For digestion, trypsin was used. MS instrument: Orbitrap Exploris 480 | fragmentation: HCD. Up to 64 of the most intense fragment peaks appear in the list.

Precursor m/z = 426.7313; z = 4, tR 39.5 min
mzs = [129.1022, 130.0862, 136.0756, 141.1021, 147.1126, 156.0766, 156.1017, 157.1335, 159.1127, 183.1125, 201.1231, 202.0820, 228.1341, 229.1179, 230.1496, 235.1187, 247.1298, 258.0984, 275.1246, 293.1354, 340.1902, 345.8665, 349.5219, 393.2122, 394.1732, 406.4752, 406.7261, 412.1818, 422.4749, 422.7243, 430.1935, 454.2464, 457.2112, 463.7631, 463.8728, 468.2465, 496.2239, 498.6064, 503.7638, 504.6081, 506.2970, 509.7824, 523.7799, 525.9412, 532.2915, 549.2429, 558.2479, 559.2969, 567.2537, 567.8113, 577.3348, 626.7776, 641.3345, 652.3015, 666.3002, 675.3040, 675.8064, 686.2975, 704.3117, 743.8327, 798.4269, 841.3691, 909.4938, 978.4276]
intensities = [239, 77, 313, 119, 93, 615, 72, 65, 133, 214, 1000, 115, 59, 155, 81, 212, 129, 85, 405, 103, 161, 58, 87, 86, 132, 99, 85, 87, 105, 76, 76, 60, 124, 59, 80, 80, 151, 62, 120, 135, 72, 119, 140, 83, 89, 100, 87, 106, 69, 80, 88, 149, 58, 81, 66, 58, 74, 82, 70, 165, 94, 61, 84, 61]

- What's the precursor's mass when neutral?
  First m/z − 1.00728, then × 4: 1702.896 Da.

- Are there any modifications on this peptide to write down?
  Yes, report oxidation on M12.

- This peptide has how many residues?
  The peptide has 13 residues.

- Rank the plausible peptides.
  * KIDRHLYHALYM[Oxidation]K, probability 99%

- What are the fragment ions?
  m/z 147.11: y1 +K
m/z 457.21: y3 +YM[Oxidation]
m/z 641.33: y5 +AL
m/z 525.94: y12 3+
m/z 463.76: b7 2+
m/z 532.29: b8 2+ +H
m/z 567.81: b9 2+ +A
m/z 129.10: y1-H2O
m/z 130.09: y1-NH3
m/z 230.15: y2-CH4SO
m/z 393.21: y3-CH4SO
m/z 506.30: y4-CH4SO
m/z 577.33: y5-CH4SO
m/z 340.19: b3-NH3
m/z 909.49: b7-NH3
m/z 523.78: b8-NH3 2+
m/z 559.30: b9-NH3 2+
m/z 422.47: precursor-NH3 4+
m/z 136.08: imm. Y
m/z 422.72: precursor-NH3 4+ 13C

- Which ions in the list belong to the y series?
  y1, y3, y5 and y12.

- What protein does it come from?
  Ribosomal protein L19 (LOC113496638, A0A7E5VTX2), residues 114 to 126.